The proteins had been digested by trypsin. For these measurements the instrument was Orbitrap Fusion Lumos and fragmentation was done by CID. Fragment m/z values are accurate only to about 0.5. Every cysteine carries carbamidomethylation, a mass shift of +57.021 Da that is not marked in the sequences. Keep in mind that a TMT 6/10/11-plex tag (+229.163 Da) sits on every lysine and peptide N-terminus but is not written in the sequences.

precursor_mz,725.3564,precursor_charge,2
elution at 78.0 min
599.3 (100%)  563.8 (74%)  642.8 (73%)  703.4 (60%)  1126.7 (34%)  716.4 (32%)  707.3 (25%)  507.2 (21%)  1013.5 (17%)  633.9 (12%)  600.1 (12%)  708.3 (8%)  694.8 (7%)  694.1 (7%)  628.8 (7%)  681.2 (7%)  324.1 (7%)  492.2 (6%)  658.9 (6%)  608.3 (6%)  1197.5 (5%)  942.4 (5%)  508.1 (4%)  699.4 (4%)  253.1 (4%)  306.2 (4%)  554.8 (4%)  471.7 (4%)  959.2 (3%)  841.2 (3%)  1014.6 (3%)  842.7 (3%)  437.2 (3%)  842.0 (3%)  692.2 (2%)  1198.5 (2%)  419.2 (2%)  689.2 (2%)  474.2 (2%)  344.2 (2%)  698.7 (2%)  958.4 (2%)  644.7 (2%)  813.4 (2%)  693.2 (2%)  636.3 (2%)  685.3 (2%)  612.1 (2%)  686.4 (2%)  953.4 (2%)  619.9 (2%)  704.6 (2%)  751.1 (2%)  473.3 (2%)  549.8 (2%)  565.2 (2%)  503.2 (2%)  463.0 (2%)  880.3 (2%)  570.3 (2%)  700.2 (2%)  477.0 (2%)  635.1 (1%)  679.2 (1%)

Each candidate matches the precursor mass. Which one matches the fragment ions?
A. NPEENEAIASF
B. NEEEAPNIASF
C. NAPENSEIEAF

Answer: A
Matching the b and y ions to the spectrum gives 14 for A, 8 for B and 4 for C.

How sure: 99%
Marked peaks: y2 +SF 253.1, y3 +A 324.1, y4 +I 437.2, b1 +N 344.2, b4 +PEE 699.4, b5 +N 813.4, b6 +E 942.4, b7 +A 1013.5, b8 +I 1126.7, b9 +A 1197.5, y3-H2O 306.2, y4-H2O 419.2, precursor-H2O^2+ 716.4, b4 isotope 700.2, b7 isotope 1014.6, b9 isotope 1198.5